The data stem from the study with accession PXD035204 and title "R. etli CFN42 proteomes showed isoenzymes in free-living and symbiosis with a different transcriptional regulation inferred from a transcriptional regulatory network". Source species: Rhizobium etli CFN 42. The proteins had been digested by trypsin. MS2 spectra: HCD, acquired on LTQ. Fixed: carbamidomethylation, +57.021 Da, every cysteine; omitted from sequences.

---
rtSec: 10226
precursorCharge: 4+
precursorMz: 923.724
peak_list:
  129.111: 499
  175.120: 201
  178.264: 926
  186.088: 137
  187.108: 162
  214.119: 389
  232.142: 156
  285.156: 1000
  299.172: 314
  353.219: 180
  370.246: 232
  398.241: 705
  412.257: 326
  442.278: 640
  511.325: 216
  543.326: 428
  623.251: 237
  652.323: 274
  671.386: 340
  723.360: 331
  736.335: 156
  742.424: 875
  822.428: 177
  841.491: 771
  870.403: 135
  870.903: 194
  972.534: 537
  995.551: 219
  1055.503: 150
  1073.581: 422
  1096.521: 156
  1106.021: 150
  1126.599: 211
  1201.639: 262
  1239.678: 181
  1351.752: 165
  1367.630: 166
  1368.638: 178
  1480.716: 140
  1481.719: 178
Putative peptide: VNAILPGMVETEGTHTAGVIGSDLQQTMVAQTPLGR (90%)
Modified residues: none
Matched intensity: 61%
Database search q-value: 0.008
Taxon: Rhizobium etli
Residues the ladder does not order: V1-N2, P6-Q25, P33-L34
Assignments: b3 at 285.156, y7 at 742.424, y8 at 841.491, b4 at 398.241, y4 at 442.278, y9 at 972.534, y5 at 543.326, y10 at 1073.581, b2 at 214.119, y6 at 671.386, int(NAIL) at 412.257, int(NAI) at 299.172, y11 at 1201.639, a4 at 370.246, b5 at 511.325, y1 at 175.120, y2 at 232.142, int(NA) at 186.088